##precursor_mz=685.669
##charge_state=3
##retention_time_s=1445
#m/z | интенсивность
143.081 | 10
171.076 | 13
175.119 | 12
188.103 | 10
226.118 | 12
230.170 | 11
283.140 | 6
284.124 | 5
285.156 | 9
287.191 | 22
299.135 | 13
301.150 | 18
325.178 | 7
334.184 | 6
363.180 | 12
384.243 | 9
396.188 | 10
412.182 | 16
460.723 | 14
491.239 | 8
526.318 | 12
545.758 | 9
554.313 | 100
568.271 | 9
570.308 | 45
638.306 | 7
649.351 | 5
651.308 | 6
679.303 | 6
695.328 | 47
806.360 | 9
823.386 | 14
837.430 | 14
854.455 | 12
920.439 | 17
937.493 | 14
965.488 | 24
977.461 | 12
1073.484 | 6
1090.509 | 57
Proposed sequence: (+229.16)-GPP(+15.99)GP(+15.99)P(+15.99)GQP(+15.99)GPQGFQGMR [leaning, 65%]; (+229.16)-GP(+15.99)P(+15.99)GPP(+15.99)GQP(+15.99)GPQGFQGMR [doubtful, 5%]
Annotated peaks under the best match: 143.081 (int. P(+15.99)G-CO), 171.076 (int. P(+15.99)G), 175.119 (y1), 226.118 (int. PQ), 230.170 (intact tag), 283.140 (int. GPQ), 284.124 (int. P(+15.99)GP(+15.99)), 287.191 (b1), 299.135 (int. P(+15.99)GQ), 363.180 (y3), 384.243 (b2), 396.188 (int. QP(+15.99)GP), 412.182 (int. P(+15.99)P(+15.99)GQ), 460.723 (y8(2+)), 491.239 (y4), 526.318 (a4), 545.758 (y10(2+)), 554.313 (b4), 638.306 (y5), 649.351 (b5-H2O), 695.328 (y6), 806.360 (y7-NH3), 823.386 (y7), 837.430 (b7), 920.439 (y8), 937.493 (a8), 965.488 (b8), 977.461 (y9), 1073.484 (y10-NH3), 1090.509 (y10)

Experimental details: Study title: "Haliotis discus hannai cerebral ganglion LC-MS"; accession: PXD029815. The sample is from Haliotis discus hannai. Sample details: run type: fraction series; material: cerebral ganglion; time of day: 00:00 (group D) and 12:00 (group L) mixed in TMT set. Protease: trypsin. Instrument: LTQ FT, HCD.